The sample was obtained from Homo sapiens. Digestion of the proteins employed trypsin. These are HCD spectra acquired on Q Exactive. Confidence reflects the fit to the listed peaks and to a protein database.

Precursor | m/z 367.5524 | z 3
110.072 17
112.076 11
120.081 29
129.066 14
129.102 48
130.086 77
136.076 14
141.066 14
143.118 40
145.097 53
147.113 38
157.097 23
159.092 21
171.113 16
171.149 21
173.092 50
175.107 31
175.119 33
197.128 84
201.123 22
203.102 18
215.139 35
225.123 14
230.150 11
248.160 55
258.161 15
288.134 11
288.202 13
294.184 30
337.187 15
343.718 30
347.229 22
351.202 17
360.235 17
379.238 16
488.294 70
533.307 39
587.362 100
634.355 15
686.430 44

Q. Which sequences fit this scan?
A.
1) ELTAVVQK(+57.02)R, highly likely

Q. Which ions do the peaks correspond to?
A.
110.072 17 unknown
112.076 11 unknown
120.081 29 unknown
129.066 14 unknown
129.102 48 unknown
130.086 77 unknown
136.076 14 unknown
141.066 14 unknown
143.118 40 unknown
145.097 53 unknown
147.113 38 unknown
157.097 23 unknown
159.092 21 unknown
171.113 16 unknown
171.149 21 unknown
173.092 50 unknown
175.107 31 unknown
175.119 33 y1
197.128 84 unknown
201.123 22 unknown
203.102 18 unknown
215.139 35 a2
225.123 14 b2-H2O
230.150 11 unknown
248.160 55 unknown
258.161 15 unknown
288.134 11 unknown
288.202 13 unknown
294.184 30 y4(2+)
337.187 15 unknown
343.718 30 y5(2+)
347.229 22 unknown
351.202 17 unknown
360.235 17 y2
379.238 16 y6(2+)
488.294 70 y3
533.307 39 unknown
587.362 100 y4
634.355 15 unknown
686.430 44 y5

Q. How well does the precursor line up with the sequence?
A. Calculated m/z 367.5523 implies an error of +0.4 ppm.

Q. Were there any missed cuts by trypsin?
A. None present.

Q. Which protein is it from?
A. Small ribosomal subunit protein uS3 (RPS3, P23396), residues 68 to 76.